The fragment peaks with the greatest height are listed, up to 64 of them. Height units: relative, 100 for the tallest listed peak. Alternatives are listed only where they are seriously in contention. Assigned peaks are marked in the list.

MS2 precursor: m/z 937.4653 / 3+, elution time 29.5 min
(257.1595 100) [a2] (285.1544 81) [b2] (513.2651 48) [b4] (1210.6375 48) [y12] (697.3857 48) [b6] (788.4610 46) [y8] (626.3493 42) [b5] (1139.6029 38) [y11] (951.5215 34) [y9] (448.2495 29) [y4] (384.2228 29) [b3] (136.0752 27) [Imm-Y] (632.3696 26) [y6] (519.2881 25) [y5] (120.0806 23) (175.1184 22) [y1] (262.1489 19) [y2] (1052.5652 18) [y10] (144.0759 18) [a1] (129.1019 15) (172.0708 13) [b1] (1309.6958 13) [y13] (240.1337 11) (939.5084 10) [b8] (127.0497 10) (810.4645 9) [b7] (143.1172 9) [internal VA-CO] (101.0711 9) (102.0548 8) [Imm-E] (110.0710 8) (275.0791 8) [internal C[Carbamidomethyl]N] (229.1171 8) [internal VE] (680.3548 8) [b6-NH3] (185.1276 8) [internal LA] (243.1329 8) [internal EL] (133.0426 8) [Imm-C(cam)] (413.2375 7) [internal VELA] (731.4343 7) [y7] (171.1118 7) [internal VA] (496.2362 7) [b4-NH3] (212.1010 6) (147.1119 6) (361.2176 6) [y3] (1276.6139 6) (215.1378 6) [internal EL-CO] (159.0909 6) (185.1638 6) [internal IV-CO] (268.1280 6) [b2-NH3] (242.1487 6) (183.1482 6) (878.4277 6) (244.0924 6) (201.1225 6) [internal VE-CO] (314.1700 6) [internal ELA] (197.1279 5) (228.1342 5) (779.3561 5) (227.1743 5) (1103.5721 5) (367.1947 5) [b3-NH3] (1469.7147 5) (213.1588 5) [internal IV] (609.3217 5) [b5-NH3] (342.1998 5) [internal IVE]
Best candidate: [Carbamidomethyl]-NIVELAIEAGC[Carbamidomethyl]NC[Carbamidomethyl]VASTYGVLASVSR
Probability correct: 0.85
Alternative assignments: none
Modifications: carbamidomethylation on the N-terminus, carbamidomethylation on C11 and carbamidomethylation on C13
Formula: C118H196N34O41S2
Precursor error: +0.1 ppm
Matched intensity: 85%
Backbone bonds with an ion: 21 of 25
Observed mass: 2809.374 Da
Residues whose order the peaks leave open: A9-C13

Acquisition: Digested with trypsin. Instrument = Q Exactive HF; fragmentation = HCD.